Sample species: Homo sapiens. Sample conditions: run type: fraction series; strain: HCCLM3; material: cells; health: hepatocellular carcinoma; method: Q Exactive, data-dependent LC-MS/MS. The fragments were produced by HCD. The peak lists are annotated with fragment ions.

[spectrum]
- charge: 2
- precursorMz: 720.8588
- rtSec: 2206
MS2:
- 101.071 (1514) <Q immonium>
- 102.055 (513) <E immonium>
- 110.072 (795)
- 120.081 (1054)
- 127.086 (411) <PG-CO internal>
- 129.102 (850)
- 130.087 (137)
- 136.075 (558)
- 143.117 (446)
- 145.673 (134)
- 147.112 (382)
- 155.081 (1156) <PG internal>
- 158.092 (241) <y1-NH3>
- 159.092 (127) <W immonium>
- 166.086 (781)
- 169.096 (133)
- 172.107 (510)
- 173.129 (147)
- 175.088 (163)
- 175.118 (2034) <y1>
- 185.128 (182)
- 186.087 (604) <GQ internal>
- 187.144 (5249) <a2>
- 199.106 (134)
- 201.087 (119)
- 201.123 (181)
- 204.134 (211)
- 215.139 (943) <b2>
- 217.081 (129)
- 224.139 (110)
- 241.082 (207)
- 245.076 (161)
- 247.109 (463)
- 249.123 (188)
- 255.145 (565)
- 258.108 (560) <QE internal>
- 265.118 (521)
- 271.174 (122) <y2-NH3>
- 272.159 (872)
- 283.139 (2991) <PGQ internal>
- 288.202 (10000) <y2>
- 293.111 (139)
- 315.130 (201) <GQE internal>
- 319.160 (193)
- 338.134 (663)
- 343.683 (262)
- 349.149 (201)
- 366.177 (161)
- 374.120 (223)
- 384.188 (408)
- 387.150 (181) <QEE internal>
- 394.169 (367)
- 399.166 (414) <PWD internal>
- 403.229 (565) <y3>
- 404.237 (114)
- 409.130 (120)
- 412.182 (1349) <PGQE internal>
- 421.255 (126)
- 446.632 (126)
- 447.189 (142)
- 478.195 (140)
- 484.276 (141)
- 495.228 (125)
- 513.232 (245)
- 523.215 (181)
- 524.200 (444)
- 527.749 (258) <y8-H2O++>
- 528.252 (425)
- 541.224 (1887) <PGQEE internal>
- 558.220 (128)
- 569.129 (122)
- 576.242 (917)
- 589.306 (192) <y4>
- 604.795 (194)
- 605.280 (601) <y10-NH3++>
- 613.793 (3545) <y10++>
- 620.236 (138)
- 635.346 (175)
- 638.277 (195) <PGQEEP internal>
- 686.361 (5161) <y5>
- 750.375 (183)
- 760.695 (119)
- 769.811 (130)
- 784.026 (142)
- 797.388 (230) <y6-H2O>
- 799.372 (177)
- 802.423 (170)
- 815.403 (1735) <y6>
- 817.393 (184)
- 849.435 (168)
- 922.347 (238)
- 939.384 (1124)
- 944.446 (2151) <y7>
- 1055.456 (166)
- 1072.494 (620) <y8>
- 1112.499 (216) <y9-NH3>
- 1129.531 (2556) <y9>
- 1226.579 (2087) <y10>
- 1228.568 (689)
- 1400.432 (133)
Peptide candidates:
1. TLPGQEEPWDIR (99%)
Calculated monoisotopic mass: 1439.7045 Da
Mass error: -1.0 ppm
Explained intensity: 71%
Protein's organism: Homo sapiens
Precursor neutral mass: 1439.703 Da
Residues whose order the peaks leave open: T1-L2